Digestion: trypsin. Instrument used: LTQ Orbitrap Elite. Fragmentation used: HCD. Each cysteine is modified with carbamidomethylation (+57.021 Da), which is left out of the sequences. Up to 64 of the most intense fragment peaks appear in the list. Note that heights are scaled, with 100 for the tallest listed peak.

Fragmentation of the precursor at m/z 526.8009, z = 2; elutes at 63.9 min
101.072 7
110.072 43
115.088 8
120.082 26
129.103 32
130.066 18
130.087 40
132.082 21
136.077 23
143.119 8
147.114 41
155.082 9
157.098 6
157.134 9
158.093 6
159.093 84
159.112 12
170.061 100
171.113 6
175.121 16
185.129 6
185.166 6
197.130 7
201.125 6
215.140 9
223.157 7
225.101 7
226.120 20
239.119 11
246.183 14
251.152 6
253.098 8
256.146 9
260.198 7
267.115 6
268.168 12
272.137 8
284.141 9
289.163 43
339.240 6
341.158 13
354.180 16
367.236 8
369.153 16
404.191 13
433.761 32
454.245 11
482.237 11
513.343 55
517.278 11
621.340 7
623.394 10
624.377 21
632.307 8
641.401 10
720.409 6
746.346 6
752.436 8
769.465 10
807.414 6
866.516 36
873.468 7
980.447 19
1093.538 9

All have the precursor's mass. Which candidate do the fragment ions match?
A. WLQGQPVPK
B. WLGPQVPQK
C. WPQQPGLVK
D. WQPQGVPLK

C, sequence WPQQPGLVK. Counting the matched b and y ions gives 3 for A, 4 for B, 9 for C and 6 for D.

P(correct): 99%
Matched peaks: 101.07 (imm. Q), 129.10 (y1-H2O), 130.09 (y1-NH3), 147.11 (y1), 159.09 (imm. W), 246.18 (y2), 256.15 (a2), 268.17 (PGL internal), 284.14 (b2), 354.18 (PQQ internal), 367.24 (PGLV internal), 433.76 (y8^2), 513.34 (y5), 621.34 (PQQPGL internal), 624.38 (y6-NH3), 641.40 (y6), 752.44 (y7-NH3), 769.47 (y7), 807.41 (b7), 866.52 (y8)
Probably mixed in: IGSSHISFNDIDNR [z=3] - 171.11 (b2), 175.12 (y1), 289.16 (y2), 404.19 (y3), 482.24 (b5), 517.28 (y4), 632.31 (y5), 746.35 (y6), 980.45 (y8), 1093.54 (y9)